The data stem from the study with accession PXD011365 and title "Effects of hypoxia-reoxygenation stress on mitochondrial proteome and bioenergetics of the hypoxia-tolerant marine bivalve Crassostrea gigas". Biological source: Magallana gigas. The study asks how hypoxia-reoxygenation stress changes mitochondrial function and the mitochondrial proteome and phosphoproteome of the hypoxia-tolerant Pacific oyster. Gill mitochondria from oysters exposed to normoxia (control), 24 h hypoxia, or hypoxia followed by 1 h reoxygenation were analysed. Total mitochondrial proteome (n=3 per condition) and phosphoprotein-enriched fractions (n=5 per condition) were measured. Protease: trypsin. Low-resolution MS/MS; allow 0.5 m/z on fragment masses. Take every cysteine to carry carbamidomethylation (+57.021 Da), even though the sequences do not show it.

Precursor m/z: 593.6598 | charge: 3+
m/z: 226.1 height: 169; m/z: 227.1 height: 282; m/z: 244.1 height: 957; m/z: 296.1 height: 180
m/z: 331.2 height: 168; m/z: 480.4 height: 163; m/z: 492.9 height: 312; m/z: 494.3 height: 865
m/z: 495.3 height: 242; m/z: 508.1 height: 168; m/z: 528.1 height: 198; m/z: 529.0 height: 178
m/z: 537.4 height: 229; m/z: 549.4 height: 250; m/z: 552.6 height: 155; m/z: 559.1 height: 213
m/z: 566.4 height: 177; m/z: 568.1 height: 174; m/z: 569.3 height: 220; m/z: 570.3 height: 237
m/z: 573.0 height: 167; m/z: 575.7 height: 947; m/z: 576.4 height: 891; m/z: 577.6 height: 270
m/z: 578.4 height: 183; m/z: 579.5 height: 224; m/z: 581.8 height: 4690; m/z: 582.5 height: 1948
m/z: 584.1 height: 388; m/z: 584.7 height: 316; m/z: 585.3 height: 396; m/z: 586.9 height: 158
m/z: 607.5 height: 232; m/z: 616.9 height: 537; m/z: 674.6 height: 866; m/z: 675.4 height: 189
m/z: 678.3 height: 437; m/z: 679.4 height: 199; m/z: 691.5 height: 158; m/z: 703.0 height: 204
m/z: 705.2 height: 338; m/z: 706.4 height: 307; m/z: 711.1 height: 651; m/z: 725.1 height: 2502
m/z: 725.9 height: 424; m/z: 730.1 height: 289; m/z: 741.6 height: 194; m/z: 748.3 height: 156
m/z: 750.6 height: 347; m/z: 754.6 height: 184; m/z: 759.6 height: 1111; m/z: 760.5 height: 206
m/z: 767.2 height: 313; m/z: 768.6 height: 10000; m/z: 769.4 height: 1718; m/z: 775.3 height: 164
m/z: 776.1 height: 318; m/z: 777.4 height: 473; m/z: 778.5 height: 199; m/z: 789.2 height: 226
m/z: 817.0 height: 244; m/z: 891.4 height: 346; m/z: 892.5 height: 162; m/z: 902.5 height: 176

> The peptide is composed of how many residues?
17 residues.

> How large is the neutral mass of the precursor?
1777.958 Da, where the mass equals 3 times (m/z − 1.00728).

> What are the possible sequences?
  DQSTDGATLLAVLPIHK (confidence 99%)

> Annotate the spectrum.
{"y4+": 494.3, "y5+": 607.5, "y7+": 777.4, "y12++": 616.9, "y13++": 674.6, "y14++": 725.1, "y15++": 768.6, "b2+": 244.1, "b8+": 776.1, "b11++": 537.4, "b16++": 817.0, "b2-NH3+": 227.1, "y15-H2O++ or y7-H2O+": 759.6, "y4+ isotope": 495.3, "y7+ isotope": 778.5}

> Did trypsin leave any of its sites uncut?
The peptide contains none.

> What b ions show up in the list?
b2, b8, b11 and b16.